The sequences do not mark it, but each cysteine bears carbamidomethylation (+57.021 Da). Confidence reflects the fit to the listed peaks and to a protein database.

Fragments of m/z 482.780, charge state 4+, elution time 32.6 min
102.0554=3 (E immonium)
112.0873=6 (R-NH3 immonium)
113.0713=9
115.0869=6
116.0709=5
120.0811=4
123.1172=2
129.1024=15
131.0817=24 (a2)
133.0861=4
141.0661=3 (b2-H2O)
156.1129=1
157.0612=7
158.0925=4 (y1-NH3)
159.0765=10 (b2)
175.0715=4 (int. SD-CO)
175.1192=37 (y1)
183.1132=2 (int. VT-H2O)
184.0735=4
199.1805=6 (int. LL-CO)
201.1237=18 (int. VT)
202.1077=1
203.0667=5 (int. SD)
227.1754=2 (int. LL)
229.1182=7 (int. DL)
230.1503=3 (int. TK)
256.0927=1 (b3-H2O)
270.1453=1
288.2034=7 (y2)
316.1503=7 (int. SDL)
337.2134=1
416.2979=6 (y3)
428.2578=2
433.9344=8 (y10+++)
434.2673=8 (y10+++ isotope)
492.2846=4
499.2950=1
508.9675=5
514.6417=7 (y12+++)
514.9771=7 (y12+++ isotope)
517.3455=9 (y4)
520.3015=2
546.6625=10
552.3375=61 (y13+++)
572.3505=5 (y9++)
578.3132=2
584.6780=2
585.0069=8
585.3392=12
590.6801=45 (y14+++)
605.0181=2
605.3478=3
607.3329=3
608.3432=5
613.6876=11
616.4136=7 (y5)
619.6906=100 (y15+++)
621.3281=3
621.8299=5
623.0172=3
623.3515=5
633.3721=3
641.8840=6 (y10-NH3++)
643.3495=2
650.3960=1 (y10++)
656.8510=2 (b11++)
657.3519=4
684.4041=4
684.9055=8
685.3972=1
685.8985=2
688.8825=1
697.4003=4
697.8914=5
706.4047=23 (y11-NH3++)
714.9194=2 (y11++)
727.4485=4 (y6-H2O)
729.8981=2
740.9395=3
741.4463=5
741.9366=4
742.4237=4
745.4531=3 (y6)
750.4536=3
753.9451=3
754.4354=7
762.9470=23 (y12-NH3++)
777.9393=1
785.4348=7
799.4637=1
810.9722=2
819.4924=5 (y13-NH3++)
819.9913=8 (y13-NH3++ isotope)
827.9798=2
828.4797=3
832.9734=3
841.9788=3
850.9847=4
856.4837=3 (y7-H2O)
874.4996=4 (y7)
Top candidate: ASDLLERLREEVTKLR (99%)
Chemical formula: C82H146N26O27
Calculated monoisotopic mass: 1927.0851 Da
Share of listed intensity explained: 68%
Protein match: Low affinity immunoglobulin epsilon Fc receptor (FCER2, P06734)
Protein positions: 134-149
Measured neutral mass: 1927.091 Da
Order not fixed by the main ion series: L8-R9

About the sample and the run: Taxon: Homo sapiens. Sample details: strain: EBV-transformed B-lymphoblastoid cell line; material: cells; medium: RPMI with 10% fetal calf serum; extract: HLA-DQ bound peptides, anti-DQ affinity purification and acid elution; method: nano-LC C18, Q Exactive data-dependent acquisition, positive mode. Ions fragmented via HCD.